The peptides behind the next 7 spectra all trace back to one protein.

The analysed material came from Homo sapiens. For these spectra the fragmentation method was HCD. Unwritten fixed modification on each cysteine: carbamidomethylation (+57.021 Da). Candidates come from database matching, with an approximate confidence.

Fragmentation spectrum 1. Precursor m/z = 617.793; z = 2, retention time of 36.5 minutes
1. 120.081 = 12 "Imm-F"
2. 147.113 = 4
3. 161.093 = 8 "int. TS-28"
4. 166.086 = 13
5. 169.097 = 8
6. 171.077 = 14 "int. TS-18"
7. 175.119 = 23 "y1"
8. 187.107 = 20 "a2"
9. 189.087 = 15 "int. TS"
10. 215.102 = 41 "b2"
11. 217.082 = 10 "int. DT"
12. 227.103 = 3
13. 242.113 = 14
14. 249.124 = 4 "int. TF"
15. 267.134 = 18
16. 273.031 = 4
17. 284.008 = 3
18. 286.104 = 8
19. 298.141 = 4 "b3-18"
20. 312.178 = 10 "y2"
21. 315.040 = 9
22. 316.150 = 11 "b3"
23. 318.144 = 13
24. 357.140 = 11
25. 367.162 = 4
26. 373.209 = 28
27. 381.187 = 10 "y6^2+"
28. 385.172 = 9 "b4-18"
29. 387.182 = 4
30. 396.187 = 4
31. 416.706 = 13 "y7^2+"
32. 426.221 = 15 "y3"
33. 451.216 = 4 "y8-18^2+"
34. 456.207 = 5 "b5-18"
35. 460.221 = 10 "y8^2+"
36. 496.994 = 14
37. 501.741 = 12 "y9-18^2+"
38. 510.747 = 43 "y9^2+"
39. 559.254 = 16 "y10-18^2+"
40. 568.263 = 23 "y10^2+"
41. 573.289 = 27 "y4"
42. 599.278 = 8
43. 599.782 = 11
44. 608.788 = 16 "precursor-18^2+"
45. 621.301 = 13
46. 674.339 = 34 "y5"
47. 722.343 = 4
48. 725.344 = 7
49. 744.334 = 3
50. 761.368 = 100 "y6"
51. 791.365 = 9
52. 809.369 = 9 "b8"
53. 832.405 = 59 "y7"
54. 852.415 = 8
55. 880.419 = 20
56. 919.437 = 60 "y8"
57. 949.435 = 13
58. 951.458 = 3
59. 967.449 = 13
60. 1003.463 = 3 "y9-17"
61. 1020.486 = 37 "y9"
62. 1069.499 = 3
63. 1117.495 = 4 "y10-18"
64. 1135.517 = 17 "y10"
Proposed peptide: VDTSASTFNHR
Confidence: 99%

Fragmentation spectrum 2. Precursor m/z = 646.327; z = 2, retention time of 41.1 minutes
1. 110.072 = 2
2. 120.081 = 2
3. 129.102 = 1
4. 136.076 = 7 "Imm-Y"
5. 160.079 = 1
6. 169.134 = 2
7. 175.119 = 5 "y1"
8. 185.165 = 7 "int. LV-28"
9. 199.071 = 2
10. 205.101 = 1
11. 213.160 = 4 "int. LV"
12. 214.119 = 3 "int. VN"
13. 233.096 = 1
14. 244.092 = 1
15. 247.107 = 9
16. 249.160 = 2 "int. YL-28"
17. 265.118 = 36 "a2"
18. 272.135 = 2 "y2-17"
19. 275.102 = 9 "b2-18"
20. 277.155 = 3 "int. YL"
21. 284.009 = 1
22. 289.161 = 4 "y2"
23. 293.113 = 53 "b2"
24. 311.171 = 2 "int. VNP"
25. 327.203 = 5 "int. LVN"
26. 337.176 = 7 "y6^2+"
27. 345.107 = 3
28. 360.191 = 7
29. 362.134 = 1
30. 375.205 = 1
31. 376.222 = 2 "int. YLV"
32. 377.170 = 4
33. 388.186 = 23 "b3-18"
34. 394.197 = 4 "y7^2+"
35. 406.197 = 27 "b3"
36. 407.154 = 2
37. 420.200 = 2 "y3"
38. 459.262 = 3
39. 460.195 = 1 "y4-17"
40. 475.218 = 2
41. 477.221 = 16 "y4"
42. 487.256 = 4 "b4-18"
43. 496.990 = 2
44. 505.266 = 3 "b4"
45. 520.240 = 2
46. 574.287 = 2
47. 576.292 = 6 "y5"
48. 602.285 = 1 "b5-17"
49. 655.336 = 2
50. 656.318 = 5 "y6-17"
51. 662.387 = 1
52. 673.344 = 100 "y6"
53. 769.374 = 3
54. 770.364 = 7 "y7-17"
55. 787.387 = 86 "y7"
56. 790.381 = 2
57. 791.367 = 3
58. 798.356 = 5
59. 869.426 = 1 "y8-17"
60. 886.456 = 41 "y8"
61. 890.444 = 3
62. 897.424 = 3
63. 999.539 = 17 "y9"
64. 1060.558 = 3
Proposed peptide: EYLVNPVGMNR
Confidence: 99%

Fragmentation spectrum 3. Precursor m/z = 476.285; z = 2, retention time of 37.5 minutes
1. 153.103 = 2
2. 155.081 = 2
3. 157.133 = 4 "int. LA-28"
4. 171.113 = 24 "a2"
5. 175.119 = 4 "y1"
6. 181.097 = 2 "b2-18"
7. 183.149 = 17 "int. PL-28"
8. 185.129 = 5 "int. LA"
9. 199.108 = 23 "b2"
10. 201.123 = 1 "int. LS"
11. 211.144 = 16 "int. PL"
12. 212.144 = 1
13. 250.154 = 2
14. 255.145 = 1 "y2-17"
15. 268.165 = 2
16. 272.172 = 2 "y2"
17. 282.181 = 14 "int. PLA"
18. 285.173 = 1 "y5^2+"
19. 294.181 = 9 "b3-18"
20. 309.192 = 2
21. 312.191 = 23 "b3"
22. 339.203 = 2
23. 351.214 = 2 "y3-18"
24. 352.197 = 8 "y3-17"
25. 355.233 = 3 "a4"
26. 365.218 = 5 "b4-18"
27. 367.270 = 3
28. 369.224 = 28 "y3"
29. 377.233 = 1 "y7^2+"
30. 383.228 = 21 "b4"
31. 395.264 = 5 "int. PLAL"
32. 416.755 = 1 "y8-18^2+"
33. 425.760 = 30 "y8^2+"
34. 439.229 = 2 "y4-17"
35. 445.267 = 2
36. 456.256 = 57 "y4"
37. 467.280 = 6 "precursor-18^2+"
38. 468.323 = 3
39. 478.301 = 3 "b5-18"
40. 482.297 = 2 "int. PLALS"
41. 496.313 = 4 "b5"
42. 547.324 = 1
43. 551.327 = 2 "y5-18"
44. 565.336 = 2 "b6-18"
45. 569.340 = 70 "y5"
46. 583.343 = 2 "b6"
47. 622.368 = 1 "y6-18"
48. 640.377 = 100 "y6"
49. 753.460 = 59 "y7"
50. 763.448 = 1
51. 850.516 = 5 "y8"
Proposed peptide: TPLALSPPR
Confidence: 99%

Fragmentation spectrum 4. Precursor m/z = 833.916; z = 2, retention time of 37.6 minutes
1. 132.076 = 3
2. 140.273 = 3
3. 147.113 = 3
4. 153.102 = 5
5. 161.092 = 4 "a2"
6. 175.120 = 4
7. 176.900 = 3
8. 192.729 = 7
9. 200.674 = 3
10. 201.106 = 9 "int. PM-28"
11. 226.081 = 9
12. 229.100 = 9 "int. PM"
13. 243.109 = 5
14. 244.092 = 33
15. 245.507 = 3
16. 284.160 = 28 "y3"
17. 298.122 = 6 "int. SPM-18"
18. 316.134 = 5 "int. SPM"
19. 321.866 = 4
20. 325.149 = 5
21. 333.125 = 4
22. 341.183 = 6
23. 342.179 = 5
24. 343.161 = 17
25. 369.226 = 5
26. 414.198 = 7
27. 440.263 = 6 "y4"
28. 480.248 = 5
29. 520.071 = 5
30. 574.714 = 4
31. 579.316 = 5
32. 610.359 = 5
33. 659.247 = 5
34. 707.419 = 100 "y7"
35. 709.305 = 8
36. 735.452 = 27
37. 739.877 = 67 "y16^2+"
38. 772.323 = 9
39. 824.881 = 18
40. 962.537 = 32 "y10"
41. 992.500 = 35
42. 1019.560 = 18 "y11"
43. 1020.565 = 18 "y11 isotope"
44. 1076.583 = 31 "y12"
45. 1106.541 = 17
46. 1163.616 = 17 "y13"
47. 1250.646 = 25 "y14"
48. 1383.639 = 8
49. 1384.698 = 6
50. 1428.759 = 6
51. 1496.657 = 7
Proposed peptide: TSPMSSGGPSAPGLRPPA
Confidence: 99%

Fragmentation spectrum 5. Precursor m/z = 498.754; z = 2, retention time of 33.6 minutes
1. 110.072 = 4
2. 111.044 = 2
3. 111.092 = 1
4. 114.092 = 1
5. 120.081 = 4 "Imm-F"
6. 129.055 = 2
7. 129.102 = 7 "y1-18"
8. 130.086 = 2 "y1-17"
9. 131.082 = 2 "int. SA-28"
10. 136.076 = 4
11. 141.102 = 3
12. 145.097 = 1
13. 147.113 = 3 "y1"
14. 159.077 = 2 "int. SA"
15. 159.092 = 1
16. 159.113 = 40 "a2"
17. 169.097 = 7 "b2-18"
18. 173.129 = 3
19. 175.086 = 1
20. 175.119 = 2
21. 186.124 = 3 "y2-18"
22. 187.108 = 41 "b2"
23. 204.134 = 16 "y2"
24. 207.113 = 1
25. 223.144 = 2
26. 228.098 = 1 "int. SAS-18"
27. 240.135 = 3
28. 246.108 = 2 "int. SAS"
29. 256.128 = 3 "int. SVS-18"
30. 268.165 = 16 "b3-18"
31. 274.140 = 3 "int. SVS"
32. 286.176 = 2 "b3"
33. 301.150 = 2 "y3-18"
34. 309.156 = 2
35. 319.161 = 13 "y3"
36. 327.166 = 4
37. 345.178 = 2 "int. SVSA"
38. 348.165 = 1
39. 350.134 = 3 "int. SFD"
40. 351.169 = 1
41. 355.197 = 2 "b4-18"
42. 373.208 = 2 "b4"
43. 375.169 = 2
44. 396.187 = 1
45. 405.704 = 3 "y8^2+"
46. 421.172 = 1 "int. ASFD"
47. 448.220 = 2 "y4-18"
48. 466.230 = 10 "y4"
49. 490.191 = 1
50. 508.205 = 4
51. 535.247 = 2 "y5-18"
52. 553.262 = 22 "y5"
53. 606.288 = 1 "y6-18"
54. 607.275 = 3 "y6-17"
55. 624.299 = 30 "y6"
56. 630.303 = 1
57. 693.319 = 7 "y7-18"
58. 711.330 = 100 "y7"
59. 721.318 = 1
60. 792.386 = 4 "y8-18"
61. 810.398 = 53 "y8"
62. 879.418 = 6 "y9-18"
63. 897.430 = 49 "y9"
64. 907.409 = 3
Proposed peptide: VSVSASFDGK
Confidence: 99%

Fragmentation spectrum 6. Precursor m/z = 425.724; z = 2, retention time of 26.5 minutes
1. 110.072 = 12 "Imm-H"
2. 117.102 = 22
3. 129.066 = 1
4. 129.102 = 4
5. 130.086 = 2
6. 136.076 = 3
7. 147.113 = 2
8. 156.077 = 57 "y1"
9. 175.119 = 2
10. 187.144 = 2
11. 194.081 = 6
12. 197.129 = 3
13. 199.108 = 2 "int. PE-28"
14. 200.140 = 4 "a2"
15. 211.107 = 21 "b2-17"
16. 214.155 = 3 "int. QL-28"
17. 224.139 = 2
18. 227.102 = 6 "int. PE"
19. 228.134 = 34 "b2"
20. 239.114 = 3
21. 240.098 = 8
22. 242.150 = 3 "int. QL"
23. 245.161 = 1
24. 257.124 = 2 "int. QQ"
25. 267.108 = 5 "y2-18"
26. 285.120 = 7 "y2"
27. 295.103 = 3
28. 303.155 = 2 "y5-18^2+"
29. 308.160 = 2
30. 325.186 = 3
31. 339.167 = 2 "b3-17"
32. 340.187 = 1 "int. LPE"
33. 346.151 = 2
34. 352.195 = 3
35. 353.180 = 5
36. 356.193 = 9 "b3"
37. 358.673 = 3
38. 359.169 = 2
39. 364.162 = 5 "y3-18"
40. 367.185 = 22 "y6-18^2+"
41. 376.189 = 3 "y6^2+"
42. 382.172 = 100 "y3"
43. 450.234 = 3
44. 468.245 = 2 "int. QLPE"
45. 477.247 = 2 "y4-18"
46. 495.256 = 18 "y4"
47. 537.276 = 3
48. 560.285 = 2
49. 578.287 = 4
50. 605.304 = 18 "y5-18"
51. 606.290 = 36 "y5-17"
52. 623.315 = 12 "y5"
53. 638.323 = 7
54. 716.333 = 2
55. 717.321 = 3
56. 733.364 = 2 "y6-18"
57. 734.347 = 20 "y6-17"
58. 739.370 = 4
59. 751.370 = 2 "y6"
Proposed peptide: VQQLPEH
Confidence: 99%

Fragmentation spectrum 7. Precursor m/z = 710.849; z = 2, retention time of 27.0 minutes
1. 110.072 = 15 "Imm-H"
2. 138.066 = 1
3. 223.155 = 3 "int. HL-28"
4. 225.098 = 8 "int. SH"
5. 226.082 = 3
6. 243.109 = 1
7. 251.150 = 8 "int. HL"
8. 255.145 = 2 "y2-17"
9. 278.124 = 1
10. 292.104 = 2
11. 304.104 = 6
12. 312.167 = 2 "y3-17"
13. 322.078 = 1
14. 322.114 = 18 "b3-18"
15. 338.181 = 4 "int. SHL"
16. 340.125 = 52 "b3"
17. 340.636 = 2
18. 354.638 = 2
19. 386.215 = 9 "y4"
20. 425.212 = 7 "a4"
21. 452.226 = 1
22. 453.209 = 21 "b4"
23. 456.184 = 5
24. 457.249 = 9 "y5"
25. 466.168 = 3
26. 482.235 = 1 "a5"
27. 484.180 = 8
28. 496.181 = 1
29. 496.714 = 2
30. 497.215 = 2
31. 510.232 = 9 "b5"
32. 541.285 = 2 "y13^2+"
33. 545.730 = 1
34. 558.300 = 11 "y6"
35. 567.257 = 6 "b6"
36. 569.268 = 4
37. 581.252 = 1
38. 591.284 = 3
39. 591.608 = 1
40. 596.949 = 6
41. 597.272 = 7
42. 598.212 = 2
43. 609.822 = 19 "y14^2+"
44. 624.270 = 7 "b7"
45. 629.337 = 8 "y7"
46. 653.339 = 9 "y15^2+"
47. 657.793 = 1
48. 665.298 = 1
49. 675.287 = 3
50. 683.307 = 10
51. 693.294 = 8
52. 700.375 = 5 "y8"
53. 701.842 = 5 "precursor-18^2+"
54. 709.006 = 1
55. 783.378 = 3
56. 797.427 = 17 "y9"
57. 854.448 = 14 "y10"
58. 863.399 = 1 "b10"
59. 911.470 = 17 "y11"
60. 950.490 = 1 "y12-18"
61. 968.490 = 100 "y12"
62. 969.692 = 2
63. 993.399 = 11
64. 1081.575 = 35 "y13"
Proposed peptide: DSHLGGGPAATAGGPR
Confidence: 99%

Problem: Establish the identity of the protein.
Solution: Sex comb on midleg-like protein 4 (SCML4, Q8N228).

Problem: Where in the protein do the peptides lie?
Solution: TPLALSPPR (60-68), VQQLPEH (115-121), VSVSASFDGK (161-170), EYLVNPVGMNR (235-245), VDTSASTFNHR (248-258), DSHLGGGPAATAGGPR (276-291), TSPMSSGGPSAPGLRPPA (292-309).

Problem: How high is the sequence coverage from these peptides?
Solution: 20% (82 of 414 residues).